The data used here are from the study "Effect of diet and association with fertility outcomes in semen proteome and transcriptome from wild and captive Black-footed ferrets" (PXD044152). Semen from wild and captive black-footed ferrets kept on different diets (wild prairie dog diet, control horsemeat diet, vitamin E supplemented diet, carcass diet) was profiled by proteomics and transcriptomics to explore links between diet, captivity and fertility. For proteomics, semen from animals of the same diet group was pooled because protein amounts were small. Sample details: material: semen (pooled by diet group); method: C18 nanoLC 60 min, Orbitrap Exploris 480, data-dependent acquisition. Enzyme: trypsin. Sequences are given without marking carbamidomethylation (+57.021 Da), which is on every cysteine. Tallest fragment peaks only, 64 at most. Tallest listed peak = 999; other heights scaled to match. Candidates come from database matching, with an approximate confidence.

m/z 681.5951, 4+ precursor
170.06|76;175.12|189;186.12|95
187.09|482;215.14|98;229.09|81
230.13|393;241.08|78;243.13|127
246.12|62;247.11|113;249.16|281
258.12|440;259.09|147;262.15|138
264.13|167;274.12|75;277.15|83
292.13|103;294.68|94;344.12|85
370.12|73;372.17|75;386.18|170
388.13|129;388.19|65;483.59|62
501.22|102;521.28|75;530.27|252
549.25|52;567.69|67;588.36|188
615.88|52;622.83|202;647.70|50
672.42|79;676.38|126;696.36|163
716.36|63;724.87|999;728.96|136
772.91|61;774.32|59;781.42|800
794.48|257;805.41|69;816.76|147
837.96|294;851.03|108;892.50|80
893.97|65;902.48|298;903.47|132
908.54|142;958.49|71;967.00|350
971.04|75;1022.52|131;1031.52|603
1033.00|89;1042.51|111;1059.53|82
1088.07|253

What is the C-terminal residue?
It is arginine (R).

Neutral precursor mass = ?
2722.351 Da; that is (m/z − 1.00728) times 4.

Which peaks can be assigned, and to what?
  175.12 y1
  588.36 y5
  294.68 y5^2
  1059.53 y9
  530.27 y9^2
  622.83 y11^2
  696.36 y12^2
  724.87 y13^2
  483.59 y13^3
  781.42 y14^2
  521.28 y14^3
  837.96 y15^2
  902.48 y16^2
  967.00 y17^2
  1031.52 y18^2
  1088.07 y19^2
  258.12 b2
  386.18 b3
  549.25 b4
  1042.51 y9-NH3
  716.36 y13-NH3^2
  772.91 y14-NH3^2
  893.97 y16-NH3^2
  958.49 y17-NH3^2
  1022.52 y18-H2O^2
  230.13 a2
  186.12 internal-GK
  215.14 internal-IE-CO
  241.08 internal-EE-H2O
  243.13 internal-IE
  249.16 internal-YI-CO
  259.09 internal-EE
  264.13 internal-QY-CO
  277.15 internal-YI
  292.13 internal-QY
  370.12 internal-EEE-H2O
  372.17 internal-IEE
  388.13 internal-EEE
  501.22 internal-IEEE

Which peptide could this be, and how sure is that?
AWQYIEEEILGFGKPVCDSLGRR
Confidence: secure
Alternative assignments: n/a

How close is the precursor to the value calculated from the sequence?
Calc. m/z 681.5957, error -0.9 ppm.

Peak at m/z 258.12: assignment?
The peak at m/z 258.12 is the ion b2, which here means the first 2 residues (AW), charge 1+.